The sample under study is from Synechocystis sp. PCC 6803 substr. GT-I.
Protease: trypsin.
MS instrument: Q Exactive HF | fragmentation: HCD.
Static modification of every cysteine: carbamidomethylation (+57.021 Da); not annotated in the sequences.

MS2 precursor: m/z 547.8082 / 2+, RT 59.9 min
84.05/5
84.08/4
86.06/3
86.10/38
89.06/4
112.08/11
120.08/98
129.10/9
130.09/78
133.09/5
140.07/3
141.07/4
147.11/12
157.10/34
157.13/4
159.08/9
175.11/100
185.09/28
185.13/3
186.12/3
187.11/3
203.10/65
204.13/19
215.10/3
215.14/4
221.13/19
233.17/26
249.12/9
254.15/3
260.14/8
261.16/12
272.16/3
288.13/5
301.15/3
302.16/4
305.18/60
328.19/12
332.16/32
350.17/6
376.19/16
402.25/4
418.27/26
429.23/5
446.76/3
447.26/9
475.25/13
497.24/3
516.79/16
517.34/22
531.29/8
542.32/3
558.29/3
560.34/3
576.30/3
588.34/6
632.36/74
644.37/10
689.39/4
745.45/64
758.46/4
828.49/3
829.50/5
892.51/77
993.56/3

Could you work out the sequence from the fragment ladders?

Precursor (2+) at m/z 547.8082: neutral mass 1093.602 Da.

y series, C-terminal end first, starting from the mass of water plus a proton (19.018):
y1 147.11: +128.09 = K
y2 204.13: +57.02 = G
y3 305.18: +101.05 = T
y4 418.27: +113.09 = L/I
y5 517.34: +99.07 = V
y6 632.36: +115.02 = D
y7 745.45: +113.09 = L/I
y8 892.51: +147.06 = F
y9 993.56: +101.05 = T
Going from the last y ion to the whole peptide (MH+): 101.05 = T

Series: b; read from: N-terminus; start: a proton (1.007):
b2 203.10: +202.09 = possibly A + M, or T + T (order not shown)
b3 350.17: +147.07 = F

It matches TTFLDVITGK, which is 1093.602 Da by calculation. The mass differences alone cannot distinguish L from I.

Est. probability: 99%
Annotated peaks: 147.11 y1, 204.13 y2, 305.18 y3, 418.27 y4, 517.34 y5, 632.36 y6, 745.45 y7, 892.51 y8, 446.76 y8^2, 993.56 y9, 203.10 b2, 350.17 b3, 129.10 y1-H2O, 130.09 y1-NH3, 186.12 y2-H2O, 187.11 y2-NH3, 185.09 b2-H2O, 332.16 b3-H2O, 175.11 a2, 141.07 internal-TG-H2O, 159.08 internal-TG, 215.10 internal-DV, 215.14 internal-IT, 221.13 internal-TF-CO, 233.17 internal-FL-CO, 249.12 internal-TF, 254.15 internal-ITG-H2O, 261.16 internal-FL, 272.16 internal-ITG, 328.19 internal-LDV, 376.19 internal-FLD, 429.23 internal-DVIT, 475.25 internal-FLDV, 84.08 Imm-K-NH3, 86.10 Imm-L/I, 120.08 Imm-F